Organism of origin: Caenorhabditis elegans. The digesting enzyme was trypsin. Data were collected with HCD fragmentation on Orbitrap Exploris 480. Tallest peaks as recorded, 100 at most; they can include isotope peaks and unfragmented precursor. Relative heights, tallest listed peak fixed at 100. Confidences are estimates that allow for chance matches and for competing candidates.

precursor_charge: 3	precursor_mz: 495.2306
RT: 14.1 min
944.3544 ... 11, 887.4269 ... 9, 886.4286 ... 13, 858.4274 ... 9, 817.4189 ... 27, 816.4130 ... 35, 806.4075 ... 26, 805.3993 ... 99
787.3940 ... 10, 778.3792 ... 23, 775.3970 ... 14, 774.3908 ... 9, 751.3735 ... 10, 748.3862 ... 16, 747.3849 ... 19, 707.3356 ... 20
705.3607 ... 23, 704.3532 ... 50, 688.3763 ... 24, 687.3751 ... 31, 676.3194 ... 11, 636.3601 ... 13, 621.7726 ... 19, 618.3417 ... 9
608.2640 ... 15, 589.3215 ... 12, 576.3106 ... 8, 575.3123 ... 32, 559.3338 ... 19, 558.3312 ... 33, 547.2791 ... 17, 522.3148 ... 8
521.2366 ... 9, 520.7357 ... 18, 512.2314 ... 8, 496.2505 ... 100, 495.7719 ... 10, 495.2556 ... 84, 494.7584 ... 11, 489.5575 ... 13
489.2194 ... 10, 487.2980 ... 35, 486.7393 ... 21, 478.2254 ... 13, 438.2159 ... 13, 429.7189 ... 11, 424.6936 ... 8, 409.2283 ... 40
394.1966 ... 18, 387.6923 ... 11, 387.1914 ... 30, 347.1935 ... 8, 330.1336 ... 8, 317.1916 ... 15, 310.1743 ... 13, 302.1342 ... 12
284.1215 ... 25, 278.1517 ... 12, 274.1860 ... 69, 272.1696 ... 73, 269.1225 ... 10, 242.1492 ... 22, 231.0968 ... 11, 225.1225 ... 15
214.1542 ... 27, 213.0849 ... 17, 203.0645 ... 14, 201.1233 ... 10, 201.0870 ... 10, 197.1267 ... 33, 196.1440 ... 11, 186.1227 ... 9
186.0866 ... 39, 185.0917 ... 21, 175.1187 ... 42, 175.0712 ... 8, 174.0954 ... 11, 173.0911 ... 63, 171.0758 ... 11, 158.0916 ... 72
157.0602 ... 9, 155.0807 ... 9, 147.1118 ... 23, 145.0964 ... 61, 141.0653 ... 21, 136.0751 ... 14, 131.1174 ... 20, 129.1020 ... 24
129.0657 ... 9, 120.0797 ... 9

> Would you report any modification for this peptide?
None to report.

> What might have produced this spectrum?
QLSDSSDDNIHPR
Confidence: 0.99

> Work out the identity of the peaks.
- 175.12: y1
- 272.17: y2
- 409.23: y3
- 522.31: y4
- 636.36: y5
- 751.37: y6
- 520.74: y9(2+)
- 621.77: y11(2+)
- 242.15: b2
- 158.09: y1-17
- 310.17: y5-17(2+)
- 512.23: y9-17(2+)
- 225.12: b2-17
- 944.35: b9-18
- 214.15: a2
- 489.22: precursor-18(3+)
- 489.56: precursor-17(3+)
- 521.24: y9(2+) isotope

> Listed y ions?
y1, y2, y3, y4, y5, y6, y9 and y11.